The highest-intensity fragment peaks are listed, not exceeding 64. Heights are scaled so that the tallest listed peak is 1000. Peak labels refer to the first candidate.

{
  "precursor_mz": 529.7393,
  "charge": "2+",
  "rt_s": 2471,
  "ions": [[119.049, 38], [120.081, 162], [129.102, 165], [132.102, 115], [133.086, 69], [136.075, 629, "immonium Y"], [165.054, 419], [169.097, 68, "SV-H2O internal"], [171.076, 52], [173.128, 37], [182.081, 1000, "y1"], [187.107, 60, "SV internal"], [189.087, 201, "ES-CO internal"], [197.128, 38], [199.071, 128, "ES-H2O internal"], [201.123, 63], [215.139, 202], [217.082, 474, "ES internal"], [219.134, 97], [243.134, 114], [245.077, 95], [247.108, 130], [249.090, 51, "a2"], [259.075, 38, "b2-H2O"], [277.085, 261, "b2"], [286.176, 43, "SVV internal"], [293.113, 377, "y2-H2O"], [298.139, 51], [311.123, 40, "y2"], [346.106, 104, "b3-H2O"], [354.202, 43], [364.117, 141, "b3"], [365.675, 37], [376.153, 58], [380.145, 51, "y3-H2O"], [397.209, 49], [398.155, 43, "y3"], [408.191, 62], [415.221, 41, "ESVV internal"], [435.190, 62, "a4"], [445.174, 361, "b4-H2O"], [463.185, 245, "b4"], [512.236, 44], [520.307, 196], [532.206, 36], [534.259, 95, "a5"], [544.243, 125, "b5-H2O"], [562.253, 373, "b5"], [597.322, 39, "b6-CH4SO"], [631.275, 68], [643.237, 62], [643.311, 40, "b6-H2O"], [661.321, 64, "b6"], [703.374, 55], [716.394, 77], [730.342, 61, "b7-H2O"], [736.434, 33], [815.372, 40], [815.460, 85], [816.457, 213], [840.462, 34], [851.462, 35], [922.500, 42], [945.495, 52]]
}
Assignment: M(+15.99)ESVVVSEY (prob. 99%)
Modified residues: oxidation on M1; Theoretical neutral mass: 1057.4638 Da; Error: +0.3 ppm; Matched intensity: 62%; Bonds covered: 7 of 8; Order taken from the database: M1-E2

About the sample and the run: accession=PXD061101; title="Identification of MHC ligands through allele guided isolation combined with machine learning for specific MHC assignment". Sample origin: Homo sapiens. The sample: strain: LP-1; material: cell line MHC class I immunopeptides; extract: sequential acetonitrile elution (mix). The peptides were analyzed without enzymatic digestion. Fragmentation: HCD; instrument: Q Exactive.